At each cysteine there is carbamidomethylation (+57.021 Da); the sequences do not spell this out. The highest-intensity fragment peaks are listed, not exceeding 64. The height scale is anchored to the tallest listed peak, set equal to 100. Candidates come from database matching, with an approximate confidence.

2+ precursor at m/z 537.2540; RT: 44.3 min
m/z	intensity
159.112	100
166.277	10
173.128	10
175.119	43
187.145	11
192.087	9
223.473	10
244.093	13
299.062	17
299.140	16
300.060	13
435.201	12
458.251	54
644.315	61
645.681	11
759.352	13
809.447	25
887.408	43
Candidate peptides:
* SVQDGEPWR [99%]
PTMs: none
Formula: C46H68N14O16
Intensity explained: 72%
Bond coverage: 5 of 8
Source protein: E3 ubiquitin-protein ligase TRIM58 (TRIM58, Q8NG06)
Protein positions: 312-320
Taxon: Homo sapiens
Precursor neutral mass: 1072.493 Da
Fragment annotation:
* 175.12 = y1 +R
* 458.25 = y3 +PW
* 644.32 = y5 +GE
* 759.35 = y6 +D
* 887.41 = y7 +Q
* 435.20 = y7-18^2+
* 159.11 = a2
* 244.09 = int. QD

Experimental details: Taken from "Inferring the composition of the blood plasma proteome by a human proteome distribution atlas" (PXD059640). Species of origin: Homo sapiens. Peptides were produced with trypsin as the protease. The measurements used Q Exactive as the mass spectrometer and HCD for fragmentation.